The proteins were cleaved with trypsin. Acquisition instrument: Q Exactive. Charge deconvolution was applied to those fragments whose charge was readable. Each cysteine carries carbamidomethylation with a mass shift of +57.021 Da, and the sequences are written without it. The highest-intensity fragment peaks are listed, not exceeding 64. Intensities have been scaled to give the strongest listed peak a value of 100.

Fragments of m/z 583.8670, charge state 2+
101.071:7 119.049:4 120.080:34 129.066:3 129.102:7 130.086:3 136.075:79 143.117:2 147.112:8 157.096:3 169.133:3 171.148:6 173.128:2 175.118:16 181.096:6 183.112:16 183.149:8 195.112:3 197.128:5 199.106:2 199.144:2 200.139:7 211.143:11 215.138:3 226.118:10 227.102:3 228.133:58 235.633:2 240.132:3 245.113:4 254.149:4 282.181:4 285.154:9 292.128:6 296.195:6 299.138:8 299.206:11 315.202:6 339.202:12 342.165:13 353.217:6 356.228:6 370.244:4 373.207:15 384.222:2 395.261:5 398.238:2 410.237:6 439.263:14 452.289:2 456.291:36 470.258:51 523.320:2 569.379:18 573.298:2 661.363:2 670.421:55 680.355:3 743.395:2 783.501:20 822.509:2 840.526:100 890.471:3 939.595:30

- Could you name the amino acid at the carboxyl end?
  Arginine, i.e. R.

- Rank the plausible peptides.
  1. AGVVGLTLPLAR (99%)

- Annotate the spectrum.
  101.071 [a_2], 129.066 [b_2], 129.102 [internal GV-CO], 157.096 [internal GV], 171.148 [internal VV-CO], 175.118 [y_1], 183.149 [internal LP-CO], 197.128 [internal LT-H2O], 199.144 [internal VV], 200.139 [a_3], 211.143 [internal LP], 215.138 [internal LT], 228.133 [b_3], 282.181 [internal PLA], 356.228 [a_5], 384.222 [b_5], 395.261 [internal LPLA], 439.263 [y_4-NH3], 456.291 [y_4], 569.379 [y_5], 670.421 [y_6], 783.501 [y_7], 822.509 [y_8-H2O], 840.526 [y_8], 939.595 [y_9]